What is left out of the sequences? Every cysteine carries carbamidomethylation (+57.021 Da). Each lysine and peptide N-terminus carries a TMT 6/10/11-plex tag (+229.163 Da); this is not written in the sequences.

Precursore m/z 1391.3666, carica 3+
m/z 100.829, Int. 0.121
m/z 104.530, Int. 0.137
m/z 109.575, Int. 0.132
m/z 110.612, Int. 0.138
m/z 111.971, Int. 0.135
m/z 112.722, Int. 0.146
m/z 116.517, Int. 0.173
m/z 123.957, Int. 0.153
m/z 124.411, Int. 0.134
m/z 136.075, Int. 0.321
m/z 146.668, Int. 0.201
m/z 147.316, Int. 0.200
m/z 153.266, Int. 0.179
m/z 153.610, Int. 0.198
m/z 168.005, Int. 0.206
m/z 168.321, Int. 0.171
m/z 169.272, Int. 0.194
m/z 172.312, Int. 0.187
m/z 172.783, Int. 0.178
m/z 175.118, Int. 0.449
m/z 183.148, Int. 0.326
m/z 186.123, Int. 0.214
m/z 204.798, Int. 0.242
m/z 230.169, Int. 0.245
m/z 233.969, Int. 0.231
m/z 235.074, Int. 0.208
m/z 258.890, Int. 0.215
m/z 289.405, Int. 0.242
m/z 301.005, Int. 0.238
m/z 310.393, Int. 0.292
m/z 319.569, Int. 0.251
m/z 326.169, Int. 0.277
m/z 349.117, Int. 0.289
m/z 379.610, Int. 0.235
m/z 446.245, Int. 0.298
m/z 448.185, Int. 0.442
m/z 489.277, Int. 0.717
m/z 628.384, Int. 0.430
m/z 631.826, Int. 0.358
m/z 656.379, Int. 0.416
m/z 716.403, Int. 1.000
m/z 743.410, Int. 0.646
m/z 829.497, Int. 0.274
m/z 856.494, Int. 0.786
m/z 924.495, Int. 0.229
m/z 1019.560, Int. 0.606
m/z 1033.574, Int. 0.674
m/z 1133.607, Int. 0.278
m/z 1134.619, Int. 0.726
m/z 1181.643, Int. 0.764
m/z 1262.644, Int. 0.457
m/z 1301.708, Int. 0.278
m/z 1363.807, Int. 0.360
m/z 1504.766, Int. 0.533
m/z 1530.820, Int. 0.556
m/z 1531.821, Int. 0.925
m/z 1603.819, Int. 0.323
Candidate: ESPLSLYNEELVSM[Oxidation]NVQGNYEPIDATGFININSLR - good, 90%
Mods: oxidation on M14; Theoretical neutral mass: 4171.0622 Da; Precursor mass error: +3.8 ppm; Explained intensity: 60%; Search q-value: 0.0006; Source protein: argininosuccinate synthase (ASS1, A0ABI7Y4R5); Organism: Felis catus; Observed mass: 4171.078 Da
Annotated peaks:
136.08: imm. Y
175.12: y1
230.17: intact tag
235.07: internal-SM[Oxidation]
326.17: internal-PID
349.12: internal-SM[Oxidation]N
446.25: b2
448.19: internal-VSM[Oxidation]N
489.28: y4
628.38: a4
656.38: b4
716.40: y6
743.41: b5
856.49: b6
1019.56: b7
1033.57: y9
1133.61: b8
1134.62: y10
1262.64: b9
1504.77: b11
1530.82: y14
1531.82: y14 iso1
1603.82: b12

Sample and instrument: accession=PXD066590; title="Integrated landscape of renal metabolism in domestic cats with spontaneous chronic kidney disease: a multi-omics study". Sample: Felis catus. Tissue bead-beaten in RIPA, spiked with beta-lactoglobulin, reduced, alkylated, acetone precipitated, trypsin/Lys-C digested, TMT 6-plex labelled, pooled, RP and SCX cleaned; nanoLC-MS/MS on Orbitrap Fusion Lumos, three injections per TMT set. Recorded for this sample: material: kidney cortex. Protease used: trypsin. Source instrument: Orbitrap Fusion Lumos.